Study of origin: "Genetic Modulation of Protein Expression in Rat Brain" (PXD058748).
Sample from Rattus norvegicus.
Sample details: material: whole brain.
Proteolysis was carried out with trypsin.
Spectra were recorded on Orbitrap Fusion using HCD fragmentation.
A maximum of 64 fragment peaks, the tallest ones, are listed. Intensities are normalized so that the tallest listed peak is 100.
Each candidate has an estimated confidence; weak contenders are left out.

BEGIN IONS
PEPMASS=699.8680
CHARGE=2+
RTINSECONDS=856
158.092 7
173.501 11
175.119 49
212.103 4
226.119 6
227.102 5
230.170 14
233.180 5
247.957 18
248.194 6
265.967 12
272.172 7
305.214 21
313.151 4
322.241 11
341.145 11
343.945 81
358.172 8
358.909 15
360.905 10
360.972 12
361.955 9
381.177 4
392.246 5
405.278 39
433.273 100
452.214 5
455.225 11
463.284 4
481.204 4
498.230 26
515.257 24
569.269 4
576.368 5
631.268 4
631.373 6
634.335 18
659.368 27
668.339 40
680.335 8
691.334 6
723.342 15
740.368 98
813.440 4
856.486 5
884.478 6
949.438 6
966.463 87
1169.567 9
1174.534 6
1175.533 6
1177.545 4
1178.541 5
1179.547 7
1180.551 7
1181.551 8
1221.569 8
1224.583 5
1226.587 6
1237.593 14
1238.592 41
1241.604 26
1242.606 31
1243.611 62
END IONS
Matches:
1. (+304.21)-QPEPGAPGGER, very strong
Mods: a TMTpro tag on the N-terminus
Precursor error: -0.7 ppm
Bond coverage: 5 of 10
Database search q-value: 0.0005
Protein match: Proton myo-inositol cotransporter (Slc2a13, Q921A2)
Protein positions: 27-37
Taxon: Rattus norvegicus
Order taken from the database: P2-E3, P4-G5, P7-E10
Annotation: b1 = 433.273 | y8 = 740.368 | y10 = 966.463 | y1 = 175.119 | a1 = 405.278 | b3 = 659.368 | y5-17 = 498.230 | y5 = 515.257 | intact tag = 305.214 | y8-17 = 723.342 | internal-PGGE = 341.145 | y1-17 = 158.092 | b6 = 884.478 | internal-PGA = 226.119 | a3 = 631.373 | y10-17 = 949.438 | internal-PEPGA = 452.214 | internal-PE = 227.102 | a6 = 856.486 | internal-PEPG = 381.177 | b5 = 813.440 | internal-PGG = 212.103 | y6-17 = 569.269